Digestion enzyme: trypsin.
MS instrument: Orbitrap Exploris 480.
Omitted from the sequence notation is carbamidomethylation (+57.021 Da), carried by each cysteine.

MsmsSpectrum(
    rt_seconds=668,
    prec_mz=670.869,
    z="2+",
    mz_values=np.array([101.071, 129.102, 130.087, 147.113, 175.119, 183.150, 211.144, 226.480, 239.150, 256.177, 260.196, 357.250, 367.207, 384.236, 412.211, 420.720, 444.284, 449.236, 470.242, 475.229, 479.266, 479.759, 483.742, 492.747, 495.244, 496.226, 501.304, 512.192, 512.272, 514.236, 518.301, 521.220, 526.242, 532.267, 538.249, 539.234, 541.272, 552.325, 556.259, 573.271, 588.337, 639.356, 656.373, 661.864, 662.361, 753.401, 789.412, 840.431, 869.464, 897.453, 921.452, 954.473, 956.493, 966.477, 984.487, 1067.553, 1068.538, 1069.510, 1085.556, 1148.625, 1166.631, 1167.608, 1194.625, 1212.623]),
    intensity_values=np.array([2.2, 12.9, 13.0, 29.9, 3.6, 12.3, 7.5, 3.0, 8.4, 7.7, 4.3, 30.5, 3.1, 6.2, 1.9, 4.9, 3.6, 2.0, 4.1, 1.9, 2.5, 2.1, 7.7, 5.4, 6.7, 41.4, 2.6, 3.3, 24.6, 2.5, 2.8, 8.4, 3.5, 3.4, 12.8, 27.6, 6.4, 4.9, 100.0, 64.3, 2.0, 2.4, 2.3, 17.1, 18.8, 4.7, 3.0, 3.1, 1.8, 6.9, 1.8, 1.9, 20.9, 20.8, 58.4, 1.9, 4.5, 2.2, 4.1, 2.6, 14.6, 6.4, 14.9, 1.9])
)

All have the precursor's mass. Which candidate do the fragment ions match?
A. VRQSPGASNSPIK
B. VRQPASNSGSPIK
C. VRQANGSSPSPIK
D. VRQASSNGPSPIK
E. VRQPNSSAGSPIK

B, i.e. VRQPASNSGSPIK. Tally of matched b and y ions: 13 for A, 21 for B, 13 for C, 13 for D and 16 for E.

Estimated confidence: 99%
Interpreted peaks: 147.113 = y1, 260.196 = y2, 357.250 = y3, 444.284 = y4, 501.304 = y5, 588.337 = y6, 789.412 = y8, 1085.556 = y11, 256.177 = b2, 384.236 = b3, 552.325 = b5, 639.356 = b6, 753.401 = b7, 840.431 = b8, 420.720 = b8^2, 897.453 = b9, 449.236 = b9^2, 984.487 = b10, 492.747 = b10^2, 541.272 = b11^2, 1194.625 = b12, 129.102 = y1-H2O, 130.087 = y1-NH3, 1067.553 = y11-H2O, 1068.538 = y11-NH3, 239.150 = b2-NH3, 367.207 = b3-NH3, 412.211 = b8-NH3^2, 966.477 = b10-H2O, 483.742 = b10-H2O^2, 532.267 = b11-H2O^2, 869.464 = a9, 956.493 = a10, 1166.631 = a12, 661.864 = precursor-H2O^2, 662.361 = precursor-NH3^2, 183.150 = int(PI-CO), 211.144 = int(PI), 101.071 = Q immonium